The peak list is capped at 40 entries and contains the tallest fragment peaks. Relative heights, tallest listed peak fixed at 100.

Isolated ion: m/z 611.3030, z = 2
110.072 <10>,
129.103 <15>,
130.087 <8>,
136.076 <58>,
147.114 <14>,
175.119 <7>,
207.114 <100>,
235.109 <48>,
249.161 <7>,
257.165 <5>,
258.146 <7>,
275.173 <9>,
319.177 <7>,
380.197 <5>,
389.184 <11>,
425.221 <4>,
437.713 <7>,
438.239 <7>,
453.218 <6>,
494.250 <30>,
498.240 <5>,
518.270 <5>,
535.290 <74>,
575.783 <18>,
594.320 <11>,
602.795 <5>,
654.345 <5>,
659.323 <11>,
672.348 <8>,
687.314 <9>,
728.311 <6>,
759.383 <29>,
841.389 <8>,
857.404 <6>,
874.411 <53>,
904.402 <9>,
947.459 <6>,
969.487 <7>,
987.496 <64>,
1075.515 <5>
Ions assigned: 147.114 [y1 +K] | 275.173 [y2 +Q] | 438.239 [y3 +Y] | 535.290 [y4 +P] | 672.348 [y5 +H] | 759.383 [y6 +S] | 380.197 [y6^2+] | 874.411 [y7 +D] | 437.713 [y7^2+] | 987.496 [y8 +L] | 494.250 [y8^2+] | 575.783 [y9^2+ +Y] | 235.109 [b2 +AY] | 687.314 [b6] | 129.103 [y1-18] | 130.087 [y1-17] | 257.165 [y2-18] | 258.146 [y2-17] | 969.487 [y8-18] | 207.114 [a2] | 659.323 [a6] | 602.795 [parent-17^2+] | 389.184 [internal PYQ] | 110.072 [immonium H] | 136.076 [immonium Y]
Interpretation: AYLDSHPYQK - 0.99
Chemical formula: C56H80N14O17; Theoretical neutral mass: 1220.5826 Da; Error: +7.2 ppm; Intensity explained: 86%; Backbone bonds with an ion: 9 of 9; Observed mass: 1220.591 Da

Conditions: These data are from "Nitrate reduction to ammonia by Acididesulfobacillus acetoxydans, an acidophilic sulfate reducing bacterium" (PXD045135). Derived from Acididesulfobacillus acetoxydans. Acididesulfobacillus acetoxydans, an acidophilic sulfate reducer, was grown with nitrate or sulfate as electron acceptor to find enzymes of dissimilatory nitrate reduction to ammonium. Comparative proteomics of four biological replicates per condition was performed. Experimental condition: strain: DSM 29876; material: cells; medium: anoxic basal medium with glycerol and yeast extract; time: mid-exponential phase; treatment: nitrate as electron acceptor (20 mM nitrate). Digest: trypsin. The mass spectrometer used was Orbitrap Exploris 480, with HCD as the fragmentation method.